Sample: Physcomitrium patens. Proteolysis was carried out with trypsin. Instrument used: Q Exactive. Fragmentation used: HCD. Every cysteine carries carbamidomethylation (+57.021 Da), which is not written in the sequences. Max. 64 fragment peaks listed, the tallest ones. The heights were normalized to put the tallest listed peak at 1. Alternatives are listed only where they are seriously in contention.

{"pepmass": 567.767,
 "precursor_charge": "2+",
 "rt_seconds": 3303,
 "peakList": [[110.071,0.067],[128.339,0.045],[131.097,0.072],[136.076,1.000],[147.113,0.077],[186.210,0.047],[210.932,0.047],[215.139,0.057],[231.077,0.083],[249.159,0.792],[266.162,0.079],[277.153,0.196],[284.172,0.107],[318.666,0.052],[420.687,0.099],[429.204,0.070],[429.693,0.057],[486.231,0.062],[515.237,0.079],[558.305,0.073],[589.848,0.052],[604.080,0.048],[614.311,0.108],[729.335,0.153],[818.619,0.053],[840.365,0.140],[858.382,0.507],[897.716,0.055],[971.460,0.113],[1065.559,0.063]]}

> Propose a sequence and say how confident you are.
  YLEDVCAHK 0.99

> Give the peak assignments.
ion	m/z
y1	147.113
y2	284.172
y4	515.237
y5	614.311
y6	729.335
y7	858.382
y7(2+)	429.693
y8	971.460
y8(2+)	486.231
b2	277.153
y2-H2O	266.162
y7-H2O	840.365
y7-H2O(2+)	420.687
a2	249.159
Imm-H	110.071
Imm-Y	136.076

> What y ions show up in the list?
y1, y2, y4, y5, y6, y7 and y8.

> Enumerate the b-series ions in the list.
b2.

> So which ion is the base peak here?
That's Imm-Y at m/z 136.076, in other words the immonium ion of tyrosine.